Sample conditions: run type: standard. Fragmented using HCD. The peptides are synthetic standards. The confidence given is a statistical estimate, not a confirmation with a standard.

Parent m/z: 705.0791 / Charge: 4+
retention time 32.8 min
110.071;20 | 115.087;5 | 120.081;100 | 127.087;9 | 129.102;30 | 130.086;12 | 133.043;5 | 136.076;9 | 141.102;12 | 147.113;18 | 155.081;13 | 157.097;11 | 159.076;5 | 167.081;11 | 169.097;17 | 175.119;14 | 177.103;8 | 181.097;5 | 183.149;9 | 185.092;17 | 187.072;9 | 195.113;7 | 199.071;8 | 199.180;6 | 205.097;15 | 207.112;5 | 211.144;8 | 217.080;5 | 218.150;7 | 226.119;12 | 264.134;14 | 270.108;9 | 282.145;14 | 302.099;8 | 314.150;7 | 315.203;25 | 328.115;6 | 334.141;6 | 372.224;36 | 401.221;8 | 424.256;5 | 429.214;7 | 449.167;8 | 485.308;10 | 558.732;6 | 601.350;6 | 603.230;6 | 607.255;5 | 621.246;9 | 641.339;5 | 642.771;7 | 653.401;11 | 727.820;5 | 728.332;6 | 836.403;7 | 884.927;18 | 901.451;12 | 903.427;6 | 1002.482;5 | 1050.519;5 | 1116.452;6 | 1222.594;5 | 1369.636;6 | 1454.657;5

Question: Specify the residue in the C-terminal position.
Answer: Residue: lysine (K).

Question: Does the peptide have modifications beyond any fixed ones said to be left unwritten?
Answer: Yes, namely carbamidomethylation on C13.

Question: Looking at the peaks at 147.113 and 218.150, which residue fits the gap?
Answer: Observed difference: 71.037. Matching residue: alanine (A). Residue mass: 71.037.

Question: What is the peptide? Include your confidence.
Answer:
1) FGEDTAPPSFPSC(cam)GHYREEPALGPAK (confident, 99%)

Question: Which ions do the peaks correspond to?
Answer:
y1	147.113
y2	218.150
y3	315.203
y4	372.224
y5	485.308
y7	653.401
y15^2+	836.403
y16^2+	884.927
b2	205.097
b3	334.141
b4	449.167
b6	621.246
y1-H2O	129.102
y1-NH3	130.086
a2	177.103
internal GP-CO	127.087
internal AP-CO	141.102
internal GP	155.081
internal PS-CO	157.097
internal GE-CO	159.076
internal PS-H2O	167.081
internal AP	169.097
internal PS	185.092
internal GE	187.072
internal PP	195.113
internal DT-H2O	199.071
internal DT	217.080
internal GPA	226.119
internal PPS-H2O	264.134
internal PPS	282.145
internal GED	302.099
internal PPSF	429.214
imm H	110.071
imm F	120.081
imm C(cam)	133.043
imm Y	136.076

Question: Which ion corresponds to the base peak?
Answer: The peak at m/z 120.081 is assigned to imm F, which represents the immonium ion of phenylalanine.

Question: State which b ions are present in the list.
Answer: b2, b3, b4 and b6.

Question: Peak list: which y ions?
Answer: y1, y2, y3, y4, y5, y7, y15 and y16.